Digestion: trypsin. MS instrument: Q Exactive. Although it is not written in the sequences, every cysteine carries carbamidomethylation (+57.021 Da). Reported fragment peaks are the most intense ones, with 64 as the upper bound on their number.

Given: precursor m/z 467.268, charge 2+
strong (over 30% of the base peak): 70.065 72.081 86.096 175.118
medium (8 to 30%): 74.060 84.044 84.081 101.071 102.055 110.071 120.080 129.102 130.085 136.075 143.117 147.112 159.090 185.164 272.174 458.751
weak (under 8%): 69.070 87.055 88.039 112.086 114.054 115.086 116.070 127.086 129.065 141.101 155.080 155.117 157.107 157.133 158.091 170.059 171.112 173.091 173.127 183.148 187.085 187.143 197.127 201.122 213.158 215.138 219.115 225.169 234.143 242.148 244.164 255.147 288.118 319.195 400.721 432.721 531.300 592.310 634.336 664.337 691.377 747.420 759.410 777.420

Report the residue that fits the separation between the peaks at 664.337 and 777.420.
Between the peaks lies a gap of 113.083, matching leucine or isoleucine (L/I), for which the residue mass is 113.084.

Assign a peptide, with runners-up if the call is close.
RIFNIDR [98%]

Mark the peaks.
86.096 → imm. L/I
87.055 → imm. N
88.039 → imm. D
112.086 → imm. R-NH3
120.080 → imm. F
157.107 → y1-H2O
158.091 → y1-NH3
175.118 → y1
458.751 → p-NH3++
531.300 → b4
664.337 → y5
759.410 → b6
777.420 → y6

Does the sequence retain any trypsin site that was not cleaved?
1, C-terminal to R1.